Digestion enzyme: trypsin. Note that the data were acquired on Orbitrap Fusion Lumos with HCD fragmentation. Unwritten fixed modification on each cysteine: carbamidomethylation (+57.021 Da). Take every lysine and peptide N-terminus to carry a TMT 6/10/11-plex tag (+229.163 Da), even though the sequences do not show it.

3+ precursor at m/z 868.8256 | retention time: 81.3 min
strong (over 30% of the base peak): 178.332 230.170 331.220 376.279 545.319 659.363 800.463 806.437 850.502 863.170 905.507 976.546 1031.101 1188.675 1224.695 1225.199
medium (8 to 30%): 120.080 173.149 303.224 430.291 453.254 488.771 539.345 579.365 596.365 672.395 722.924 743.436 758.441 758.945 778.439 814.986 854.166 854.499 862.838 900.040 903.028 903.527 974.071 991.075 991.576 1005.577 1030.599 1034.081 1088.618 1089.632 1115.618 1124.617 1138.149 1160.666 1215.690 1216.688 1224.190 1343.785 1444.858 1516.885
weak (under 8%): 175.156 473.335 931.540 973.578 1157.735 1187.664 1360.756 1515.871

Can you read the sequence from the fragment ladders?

Neutral precursor mass: 2603.455 Da, from m/z 868.8256 at charge 3+.

With water plus a proton (19.018) as the starting point, the y ladder from the C-terminus reads:
y1 376.279: +357.261 = K(+229.16)
y2 539.345: +163.066 = Y
y3 596.365: +57.020 = G
y4 743.436: +147.071 = F
y5 800.463: +57.027 = G
y6 1157.735: +357.272 = K(+229.16)
y8 1343.785: +186.050 = a gap that fits A + D, or E + G (order open)
y10 1515.871: +172.086 = a gap that fits A + T (order open)
Subtract the last y ion from the whole peptide (MH+): 1088.59 = unidentified residues

Stepping through the b ions from the N-terminus, beginning from a proton (1.007):
b1 331.220: +330.213 = T with the terminal +229.16
b2 430.291: +99.071 = V
b3 545.319: +115.028 = D
b4 659.363: +114.044 = N
b5 806.437: +147.074 = F
b6 905.507: +99.070 = V
b7 976.546: +71.039 = A
b8 1089.632: +113.086 = L/I
b9 1160.666: +71.034 = A

Given the precursor mass, the b ion at 1160.666 and the y ion at 1343.785 break bonds that are 101.02 apart: T

These steps get as far as TVDNFVALAT<gap 186.050>KGFGYK, leaving the gaps open. Mass does not tell L from I, so L stands for either.

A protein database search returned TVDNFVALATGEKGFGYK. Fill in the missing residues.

186.050 = GE (calculated 186.064)
Peptide mass: 2603.457 Da (calculated).

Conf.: 99%
Annotation: 120.08 = F immonium; 303.22 = a(1); 331.22 = b(1); 376.28 = y(1); 430.29 = b(2); 539.35 = y(2); 545.32 = b(3); 579.37 = y(6)++; 596.37 = y(3); 659.36 = b(4); 672.40 = y(8)++; 722.92 = y(9)++; 743.44 = y(4); 758.44 = y(10)++; 758.95 = y(10)++ 13C; 778.44 = a(5); 800.46 = y(5); 806.44 = b(5); 814.99 = y(11)++; 850.50 = y(12)++; 862.84 = precursor-H2O+++; 863.17 = precursor-NH3+++; 900.04 = y(13)++; 903.03 = b(13)++; 903.53 = b(13)++ 13C; 905.51 = b(6); 931.54 = b(14)++; 973.58 = y(14)++; 974.07 = y(14)++ 13C; 976.55 = b(7); 1030.60 = y(15)++; 1089.63 = b(8); 1157.74 = y(6); 1160.67 = b(9); 1343.79 = y(8); 1444.86 = y(9); 1515.87 = y(10); 1516.89 = y(10) 13C